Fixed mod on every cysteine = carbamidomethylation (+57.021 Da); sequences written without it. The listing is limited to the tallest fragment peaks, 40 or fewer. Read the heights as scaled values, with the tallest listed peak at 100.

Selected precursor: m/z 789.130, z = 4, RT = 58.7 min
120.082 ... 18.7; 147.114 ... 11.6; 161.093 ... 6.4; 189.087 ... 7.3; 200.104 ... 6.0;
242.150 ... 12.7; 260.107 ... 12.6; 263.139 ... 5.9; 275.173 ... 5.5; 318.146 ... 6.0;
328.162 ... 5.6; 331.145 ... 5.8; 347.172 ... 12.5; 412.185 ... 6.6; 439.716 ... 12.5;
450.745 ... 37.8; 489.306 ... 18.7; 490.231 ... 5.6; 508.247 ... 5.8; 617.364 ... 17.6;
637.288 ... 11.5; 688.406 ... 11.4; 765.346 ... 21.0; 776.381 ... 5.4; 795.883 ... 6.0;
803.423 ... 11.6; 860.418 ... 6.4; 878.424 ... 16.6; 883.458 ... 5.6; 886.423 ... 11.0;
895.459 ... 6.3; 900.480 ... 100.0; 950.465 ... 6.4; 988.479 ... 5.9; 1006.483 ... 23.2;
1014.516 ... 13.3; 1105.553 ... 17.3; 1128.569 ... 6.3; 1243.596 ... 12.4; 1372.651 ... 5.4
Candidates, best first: {"TSFTAEQLQVMQAQFAQDNNPDAQTLQK picked at isotope +1": 0.35, "TSFTAEQLQVMQAQFAQ[+0.9840]DNNPDAQTLQK": 0.30, "TSFTAEQLQVMQAQ[+0.9840]FAQDNNPDAQTLQK": 0.10, "TSFTAEQLQVMQ[+0.9840]AQFAQDNNPDAQTLQK": 0.10}
From protein: LIM/homeobox protein Lhx6 (LHX6, Q9UPM6)
Measured neutral mass: 3152.491 Da (M+1 peak)
Assigned peaks (top candidate): y1+ (147.114), y2+ (275.173), y4+ (489.306), y5+ (617.364), y6+ (688.406), y7+ (803.423), y8+ (900.480), y8++ (450.745), y9+ (1014.516), y10+ (1128.569), y11+ (1243.596), b2+ (189.087), b5+ (508.247), b6+ (637.288), b7+ (765.346), b8+ (878.424), b9+ (1006.483), b10+ (1105.553), y8-NH3+ (883.458), y16-NH3++ (886.423), b3-H2O+ (318.146), b5-H2O+ (490.231), b8-H2O+ (860.418), b9-H2O+ (988.479), a2+ (161.093), int. QA (200.104), int. QL (242.150), int. MQ (260.107), int. QAQ (328.162), int. MQA (331.145), int. AQF (347.172), int. PDAQ (412.185), immonium F (120.082)

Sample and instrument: The sample material stems from Homo sapiens. Enzyme: trypsin. Fragmentation method: HCD.